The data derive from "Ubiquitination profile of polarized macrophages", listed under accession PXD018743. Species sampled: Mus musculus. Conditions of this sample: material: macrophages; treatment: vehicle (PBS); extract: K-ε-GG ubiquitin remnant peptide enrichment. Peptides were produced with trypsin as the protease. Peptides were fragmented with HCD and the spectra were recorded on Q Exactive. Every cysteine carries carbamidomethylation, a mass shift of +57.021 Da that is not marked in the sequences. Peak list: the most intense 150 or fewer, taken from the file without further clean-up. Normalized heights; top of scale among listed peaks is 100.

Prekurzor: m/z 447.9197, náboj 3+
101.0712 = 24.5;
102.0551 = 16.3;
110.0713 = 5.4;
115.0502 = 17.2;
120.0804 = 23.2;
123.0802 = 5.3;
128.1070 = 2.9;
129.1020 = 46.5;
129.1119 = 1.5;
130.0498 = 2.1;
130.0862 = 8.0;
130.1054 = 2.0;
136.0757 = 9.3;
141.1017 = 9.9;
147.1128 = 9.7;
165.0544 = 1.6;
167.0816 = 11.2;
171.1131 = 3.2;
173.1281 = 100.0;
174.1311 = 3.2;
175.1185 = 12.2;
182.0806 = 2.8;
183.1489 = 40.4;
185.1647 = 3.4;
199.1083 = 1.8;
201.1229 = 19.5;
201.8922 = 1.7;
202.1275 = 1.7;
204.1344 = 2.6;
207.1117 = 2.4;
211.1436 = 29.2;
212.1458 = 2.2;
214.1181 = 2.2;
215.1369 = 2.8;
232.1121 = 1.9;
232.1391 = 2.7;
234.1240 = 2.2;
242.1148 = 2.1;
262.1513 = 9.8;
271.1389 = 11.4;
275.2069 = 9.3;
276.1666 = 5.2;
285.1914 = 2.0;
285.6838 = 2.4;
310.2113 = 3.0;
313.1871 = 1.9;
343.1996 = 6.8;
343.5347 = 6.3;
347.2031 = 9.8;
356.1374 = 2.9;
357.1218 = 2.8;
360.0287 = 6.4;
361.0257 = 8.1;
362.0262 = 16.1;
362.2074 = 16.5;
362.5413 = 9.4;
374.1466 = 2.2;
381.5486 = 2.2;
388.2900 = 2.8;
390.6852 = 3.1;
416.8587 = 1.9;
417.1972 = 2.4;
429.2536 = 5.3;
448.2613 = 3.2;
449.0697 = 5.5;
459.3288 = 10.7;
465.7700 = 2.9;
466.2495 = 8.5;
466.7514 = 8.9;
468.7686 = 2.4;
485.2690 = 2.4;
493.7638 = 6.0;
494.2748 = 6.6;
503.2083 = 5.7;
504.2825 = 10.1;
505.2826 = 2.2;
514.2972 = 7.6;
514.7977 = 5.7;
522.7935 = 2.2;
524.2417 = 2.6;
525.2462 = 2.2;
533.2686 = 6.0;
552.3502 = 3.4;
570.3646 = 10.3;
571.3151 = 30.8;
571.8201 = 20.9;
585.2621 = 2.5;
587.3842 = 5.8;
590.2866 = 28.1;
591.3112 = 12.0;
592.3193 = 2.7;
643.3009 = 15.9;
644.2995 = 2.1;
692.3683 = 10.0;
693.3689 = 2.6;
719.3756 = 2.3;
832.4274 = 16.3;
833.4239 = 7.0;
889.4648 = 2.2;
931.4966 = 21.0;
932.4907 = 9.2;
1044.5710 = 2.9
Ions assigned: 173.1281 (a2); 571.3151 (y10 2+); 590.2866 (y6); 931.4966 (y8); 571.8201 (y10 2+ isotope); 201.1229 (b2); 832.4274 (y7); 102.0551 (E immonium); 175.1185 (y1); 347.2031 (y3); 466.7514 (y8 2+ isotope); 466.2495 (y8 2+); 833.4239 (y7 isotope); 533.2686 (y5); 276.1666 (y2); 552.3502 (internal PIVK[GG]); 174.1311 (a2 isotope); 310.2113 (internal VPI); 1044.5710 (y9); 522.7935 (y9 2+); 202.1275 (b2 isotope); 129.1119 (R immonium)
Candidates, best first:
#1 TVPIVK[GG]GGEATR | near certain, 99%
Modified residues: a diglycine remnant of ubiquitin on K6
Formula: C57H100N18O19
Theoretical neutral mass: 1340.7412 Da
Bond coverage: 9 of 11
From protein: Methionine aminopeptidase 2 (Metap2, O08663)
Taxon: Mus musculus
Measured neutral mass: 1340.737 Da
Order not shown by the fragments: T1-V2, G8-E9